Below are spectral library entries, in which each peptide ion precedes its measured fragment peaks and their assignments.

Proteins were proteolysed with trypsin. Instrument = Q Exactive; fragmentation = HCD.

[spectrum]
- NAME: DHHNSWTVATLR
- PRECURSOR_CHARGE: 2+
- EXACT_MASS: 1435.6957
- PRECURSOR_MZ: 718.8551
m/z rel_int ion
102.056 273
110.072 529 H immonium
120.082 217
129.103 118
147.114 229
167.082 200
175.119 449 y1
185.093 102
227.105 108
233.097 105
241.084 237
244.167 84
253.094 573 b2
258.110 103
263.141 98
285.158 216
301.512 243
372.143 318 b3-H2O
373.204 184
390.156 329 b3
398.243 113
425.173 110
442.270 96 y4-H2O
460.290 88 y4
486.294 98
505.277 280
592.812 861 y10^2
660.412 208 y6
661.341 368 y11^2
666.833 93
688.424 99
701.357 100
701.838 88
709.857 260 p-H2O^2
846.487 226 y7
933.528 353 y8
1009.518 95
1010.531 114
1047.559 999 y9
1184.628 465 y10
Est. probability: 0.99

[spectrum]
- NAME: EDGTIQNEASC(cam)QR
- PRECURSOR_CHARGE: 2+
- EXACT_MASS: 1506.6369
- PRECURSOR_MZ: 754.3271
m/z rel_int ion
136.076 220
175.120 129 y1
215.139 124 int(TI)
217.082 132 a2
227.067 85 b2-H2O
235.093 104
243.134 497
244.093 281 int(NE)
278.114 332
279.134 81
310.177 85
339.130 133
349.135 99
367.126 298
385.136 469 b4-H2O
389.148 83
390.132 113
403.146 215 b4
406.199 131
407.155 322
452.215 130
463.208 106 y3
470.226 133
480.212 129
495.174 118
498.223 187 b5-H2O
512.199 186
520.241 105
536.201 86
550.242 333 y4
621.279 496 y5
649.283 160
736.333 84
737.320 85
750.323 314 y6
864.363 754 y7
974.420 110 y8-H2O
975.397 330 y8-NH3
992.422 999 y8
1105.505 307 y9
Est. probability: 0.99

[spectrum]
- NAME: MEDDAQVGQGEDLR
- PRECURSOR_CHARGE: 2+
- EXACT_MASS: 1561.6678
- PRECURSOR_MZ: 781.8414
m/z rel_int ion
104.053 145 M immonium
175.119 112 y1
188.074 44
200.103 50 int(AQ)
200.139 216 int(QV-CO)
214.917 47
228.135 118 int(QV)
233.096 165 a2
261.091 158 b2
279.134 47
288.203 253 y2
301.494 44
302.099 88 int(DDA)
342.178 45 int(VGQG)
357.178 52
376.117 78 b3
430.159 54 int(DDAQ)
454.195 56
491.144 92 b4
562.184 65 b5
589.298 144 y5
669.305 61
690.243 90 b6
691.369 71
718.389 999
732.328 74
757.355 50 y7-NH3
774.375 789 y7
789.308 44 b7
798.349 47
873.444 420 y8
984.480 53 y9-NH3
1001.500 222 y9
1072.546 118 y10
1103.529 54
1187.552 76
1205.469 70
1270.512 48
1302.592 183 y12
1334.516 89
Est. probability: 0.99

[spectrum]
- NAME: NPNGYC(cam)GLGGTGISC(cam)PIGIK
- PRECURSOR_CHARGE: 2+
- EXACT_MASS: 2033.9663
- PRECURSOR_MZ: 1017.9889
m/z rel_int ion
110.072 300
147.113 235 y1
212.103 335 b2
292.093 183
309.119 182 b3-NH3
317.219 349 y3
365.195 294
366.142 177 b4-NH3
374.172 169
383.168 192 b4
436.231 271
507.269 236
520.277 931
527.356 548 y5
529.203 206 b5-NH3
578.306 268
687.382 189 y6
715.364 159
764.401 547
774.419 373 y7
843.425 203
854.446 248
904.460 327
919.504 414
942.490 155
944.527 272 y9
960.978 331 y19^2
1009.019 224
1009.512 405
1010.001 275
1102.595 242 y11
1159.614 999 y12
1271.653 414
1329.723 448 y14
1457.746 197
1489.755 472 y15
1515.776 300
1570.832 153
1599.815 164
1709.832 282 y17
Est. probability: 0.99

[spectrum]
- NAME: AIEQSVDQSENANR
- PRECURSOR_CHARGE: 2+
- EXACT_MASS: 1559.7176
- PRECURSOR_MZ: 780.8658
m/z rel_int ion
101.071 73 Q immonium
129.066 64
147.077 69
157.134 597 a2
175.119 99 y1
185.129 478 b2
240.098 229 int(EQ-H2O)
243.135 53 int(IE)
258.109 204 int(EQ)
289.162 98 y2
314.171 150 b3
327.131 151
331.198 78
360.199 101 y3
408.189 52
426.201 65
442.231 59 b4
444.193 65
474.242 193 y4
511.250 73 b5-H2O
529.262 89 b5
541.242 66
603.287 141 y5
615.280 132 y11-H2O^2
638.297 287
671.289 62
690.318 440 y6
760.362 70
801.355 100 y7-NH3
818.375 356 y7
916.379 127 y8-NH3
933.403 999 y8
1032.472 454 y9
1102.475 73 y10-NH3
1119.504 758 y10
1230.535 105 y11-NH3
1247.563 198 y11
1358.597 71 y12-H2O
1359.568 62 y12-NH3
1376.607 218 y12
Est. probability: 0.99